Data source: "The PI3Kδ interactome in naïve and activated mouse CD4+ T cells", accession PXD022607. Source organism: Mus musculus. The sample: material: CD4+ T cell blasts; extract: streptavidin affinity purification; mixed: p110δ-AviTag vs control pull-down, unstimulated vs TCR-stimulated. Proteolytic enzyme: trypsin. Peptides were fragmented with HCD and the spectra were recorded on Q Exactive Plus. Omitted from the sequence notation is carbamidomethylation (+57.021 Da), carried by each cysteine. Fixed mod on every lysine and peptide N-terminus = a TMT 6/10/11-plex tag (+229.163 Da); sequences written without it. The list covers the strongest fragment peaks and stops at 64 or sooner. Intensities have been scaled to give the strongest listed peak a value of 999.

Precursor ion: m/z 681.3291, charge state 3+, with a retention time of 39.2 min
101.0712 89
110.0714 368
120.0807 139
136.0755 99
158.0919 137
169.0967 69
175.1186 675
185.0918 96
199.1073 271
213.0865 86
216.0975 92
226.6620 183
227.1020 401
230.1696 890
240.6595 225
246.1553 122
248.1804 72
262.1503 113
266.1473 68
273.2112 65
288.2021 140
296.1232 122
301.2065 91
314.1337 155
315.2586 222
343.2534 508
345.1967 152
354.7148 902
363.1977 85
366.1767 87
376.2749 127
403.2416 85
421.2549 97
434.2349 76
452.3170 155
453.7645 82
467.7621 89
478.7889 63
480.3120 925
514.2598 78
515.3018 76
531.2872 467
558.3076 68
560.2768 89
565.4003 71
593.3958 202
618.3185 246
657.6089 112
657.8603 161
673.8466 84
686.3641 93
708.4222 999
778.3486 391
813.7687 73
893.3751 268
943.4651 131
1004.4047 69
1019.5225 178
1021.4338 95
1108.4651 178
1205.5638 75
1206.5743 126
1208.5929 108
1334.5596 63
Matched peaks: 101.0712 immonium Q, 110.0714 immonium H, 158.0919 y1-NH3, 169.0967 internal PA, 175.1186 y1, 185.0918 internal SP, 199.1073 internal PE-CO, 213.0865 internal DP, 216.0975 internal SQ, 227.1020 internal PE, 230.1696 cleaved tag, 240.6595 b2++, 262.1503 y2, 266.1473 y5++, 296.1232 internal PES-H2O, 314.1337 internal PES, 315.2586 a1, 343.2534 b1, 354.7148 b4++, 363.1977 y3, 366.1767 internal HID, 403.2416 b5++, 434.2349 y4, 452.3170 a2, 467.7621 b6++, 480.3120 b2, 514.2598 y5-NH3, 531.2872 y5, 565.4003 a3, 593.3958 b3, 618.3185 y6, 708.4222 b4, 778.3486 y7, 893.3751 y8, 1004.4047 y9-NH3, 1021.4338 y9, 1108.4651 y10, 1334.5596 y12
Possible peptides: {"IHIDPESQDCSPATSR": 0.99}
Modified residues: only the fixed ones
Formula: C81[13C]4H137N24[15N]O31S
Theoretical neutral mass: 2040.9738 Da
Error: -4.1 ppm
Share of listed intensity explained: 78%
Cleavages seen: 15 of 15
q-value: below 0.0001
Precursor neutral mass: 2040.965 Da